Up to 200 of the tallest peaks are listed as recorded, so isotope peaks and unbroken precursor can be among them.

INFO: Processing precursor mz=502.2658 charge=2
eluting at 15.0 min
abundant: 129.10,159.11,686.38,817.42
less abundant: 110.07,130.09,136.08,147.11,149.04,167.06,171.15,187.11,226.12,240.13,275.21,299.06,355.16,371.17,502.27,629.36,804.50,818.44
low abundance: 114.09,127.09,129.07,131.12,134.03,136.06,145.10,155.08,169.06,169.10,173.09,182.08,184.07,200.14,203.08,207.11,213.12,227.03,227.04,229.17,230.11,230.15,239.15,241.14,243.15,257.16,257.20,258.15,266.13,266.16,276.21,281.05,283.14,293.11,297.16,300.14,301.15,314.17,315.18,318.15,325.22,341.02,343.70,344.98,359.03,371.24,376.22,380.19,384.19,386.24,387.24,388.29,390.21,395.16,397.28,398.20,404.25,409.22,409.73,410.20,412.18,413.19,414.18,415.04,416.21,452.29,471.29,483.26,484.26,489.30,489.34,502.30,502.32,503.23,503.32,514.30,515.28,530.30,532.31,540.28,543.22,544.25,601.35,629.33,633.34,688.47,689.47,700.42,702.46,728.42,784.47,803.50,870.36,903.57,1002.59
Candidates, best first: {"SVMGPQEKK": "99%"}
Modifications: none | Elemental formula: C42H74N12O14S | Calculated monoisotopic mass: 1002.5168 Da | Precursor mass error: +0.2 ppm | Cleavages seen: 7 of 8 | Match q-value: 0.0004 | From protein: Dipeptidyl peptidase 1 (CTSC, P53634) | Residues: 55-63 | Organism: Homo sapiens | Neutral mass: 1002.517 Da
Peak labels:
ion	m/z
a2+	159.11
y1-H2O+	129.10
y7+	817.42
y6+	686.38
b2+	187.11
y1+	147.11
y1-NH3+	130.09
y5+	629.36
y2+	275.21
int PQE	355.16
y3+	404.25
y4-NH3++	258.15
y7++	409.22
int GPQE	412.18
int GPQ	283.14
y3-H2O+	386.24
y5++	315.18
y4-H2O+	514.30
int MGPQ	414.18
y6++	343.70
y4-NH3+	515.28
b2-H2O+	169.10
y2-H2O+	257.20
int PQEK	483.26
y4+	532.31
b3+	318.15
int PQEK 13C	484.26
b3-H2O+	300.14
y3-H2O+ 13C	387.24
y2+ 13C	276.21
int GPQE 13C	413.19
Probably mixed in: VVDAKTLKK/2 at m/z 501.32, with b3+ 314.17, y3+ 388.29, y4+ 489.34, y6+ 688.47, y7+ 803.50

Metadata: Source species: Homo sapiens. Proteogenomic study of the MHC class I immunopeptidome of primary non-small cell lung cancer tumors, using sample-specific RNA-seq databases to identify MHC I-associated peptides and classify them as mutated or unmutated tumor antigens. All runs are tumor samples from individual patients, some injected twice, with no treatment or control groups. The sample: material: lung tumor tissue; clinical group: non-small cell lung carcinoma; extract: MHC class I immunoprecipitation (W6/32), eluted peptides. Undigested sample; no protease applied. Spectra from orbitrap.